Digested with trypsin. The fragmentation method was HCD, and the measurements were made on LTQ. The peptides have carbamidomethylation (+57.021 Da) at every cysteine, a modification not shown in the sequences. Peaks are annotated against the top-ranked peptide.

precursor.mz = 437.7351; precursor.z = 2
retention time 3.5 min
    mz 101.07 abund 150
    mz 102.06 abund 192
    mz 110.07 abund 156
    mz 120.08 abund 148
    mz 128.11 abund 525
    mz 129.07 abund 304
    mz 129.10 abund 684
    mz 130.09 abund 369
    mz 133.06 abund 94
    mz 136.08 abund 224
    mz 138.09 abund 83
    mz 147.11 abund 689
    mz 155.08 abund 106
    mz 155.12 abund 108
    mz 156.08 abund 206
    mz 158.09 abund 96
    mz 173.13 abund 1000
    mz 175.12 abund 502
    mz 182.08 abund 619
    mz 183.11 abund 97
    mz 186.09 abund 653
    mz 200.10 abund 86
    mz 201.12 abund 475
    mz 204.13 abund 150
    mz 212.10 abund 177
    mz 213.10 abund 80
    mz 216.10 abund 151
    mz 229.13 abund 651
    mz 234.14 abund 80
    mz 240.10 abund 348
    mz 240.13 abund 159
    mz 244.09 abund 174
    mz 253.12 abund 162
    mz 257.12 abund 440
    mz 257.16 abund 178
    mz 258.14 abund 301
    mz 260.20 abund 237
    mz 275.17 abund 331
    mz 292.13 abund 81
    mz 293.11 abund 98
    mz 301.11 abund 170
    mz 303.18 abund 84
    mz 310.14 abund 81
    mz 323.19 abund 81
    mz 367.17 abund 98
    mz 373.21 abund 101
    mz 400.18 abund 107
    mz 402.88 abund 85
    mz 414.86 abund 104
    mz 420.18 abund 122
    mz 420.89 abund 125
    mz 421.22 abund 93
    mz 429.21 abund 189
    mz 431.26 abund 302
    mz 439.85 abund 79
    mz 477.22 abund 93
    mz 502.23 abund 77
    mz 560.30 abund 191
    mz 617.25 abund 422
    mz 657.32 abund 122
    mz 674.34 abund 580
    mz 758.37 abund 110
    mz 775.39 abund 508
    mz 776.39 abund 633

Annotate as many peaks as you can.
| m/z | ion |
|---|---|
| 147.11 | y1+ +K |
| 275.17 | y2+ +Q |
| 431.26 | y4+ +GV |
| 560.30 | y5+ +E |
| 674.34 | y6+ +N |
| 775.39 | y7+ +T |
| 201.12 | b2+ +VT |
| 129.10 | y1-H2O+ |
| 130.09 | y1-NH3+ |
| 257.16 | y2-H2O+ |
| 258.14 | y2-NH3+ |
| 657.32 | y6-NH3+ |
| 758.37 | y7-NH3+ |
| 183.11 | b2-H2O+ |
| 173.13 | a2+ |
| 301.11 | internal NEG |
| 400.18 | internal NEGV |
| 101.07 | imm(Q) |
| 102.06 | imm(E) |

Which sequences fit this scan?
VTNEGVQK
Confidence: almost certain